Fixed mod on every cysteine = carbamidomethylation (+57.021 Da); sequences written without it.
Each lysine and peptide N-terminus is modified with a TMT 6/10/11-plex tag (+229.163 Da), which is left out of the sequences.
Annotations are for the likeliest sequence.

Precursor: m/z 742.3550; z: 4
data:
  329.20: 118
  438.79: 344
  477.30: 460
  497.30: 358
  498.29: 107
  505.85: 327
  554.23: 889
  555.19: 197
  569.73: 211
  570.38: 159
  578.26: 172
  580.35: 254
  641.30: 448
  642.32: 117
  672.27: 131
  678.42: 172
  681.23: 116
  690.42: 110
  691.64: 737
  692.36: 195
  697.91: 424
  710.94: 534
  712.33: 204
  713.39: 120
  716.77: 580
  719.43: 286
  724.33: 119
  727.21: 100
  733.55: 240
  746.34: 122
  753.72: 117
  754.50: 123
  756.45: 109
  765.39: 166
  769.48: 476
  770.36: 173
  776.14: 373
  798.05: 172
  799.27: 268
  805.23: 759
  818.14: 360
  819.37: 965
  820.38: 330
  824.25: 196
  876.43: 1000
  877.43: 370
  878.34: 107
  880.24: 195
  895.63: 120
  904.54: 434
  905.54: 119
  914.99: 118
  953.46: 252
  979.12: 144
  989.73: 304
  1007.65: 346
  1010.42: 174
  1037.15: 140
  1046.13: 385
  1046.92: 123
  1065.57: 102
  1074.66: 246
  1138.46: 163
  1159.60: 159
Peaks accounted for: 329.20 y3 +GPR | 497.30 y5 +PA | 554.23 y6 +G | 641.30 y7 +S | 712.33 y8 +A | 769.48 y9 +G | 953.46 y11 +PS | 477.30 y11^2 | 1010.42 y12 +G | 505.85 y12^2 | 569.73 y13^2 +Q | 719.43 y16^2 +P[Oxidation]GE | 904.54 y20^2 | 989.73 y22^2 +P[Oxidation]G | 1046.13 y23^2 +P[Oxidation] | 1074.66 y24^2 +G | 578.26 b4 | 819.37 b6 +LQ | 876.43 b7 +G | 1159.60 b10 +P[Oxidation]P[Oxidation]G | 914.99 b17^2 | 979.12 b18^2 +Q | 1007.65 b19^2 +G | 1138.46 y13 or y25^2 | 498.29 y5 13C | 555.19 y6 13C | 642.32 y7 13C | 713.39 y8 13C | 770.36 y9 13C | 820.38 b6 13C | 877.43 b7 13C
First choice: GFSGLQGP[Oxidation]P[Oxidation]GP[Oxidation]P[Oxidation]GSP[Oxidation]GEQGPSGASGPAGPR, probability 75% / something else, probability 25%
Neutral mass: 2965.391 Da

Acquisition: Species: Homo sapiens. Proteins were cut into peptides with trypsin. Fragmentation was carried out by CID, with Orbitrap Fusion as the instrument. Fragment tolerance: 0.5 m/z.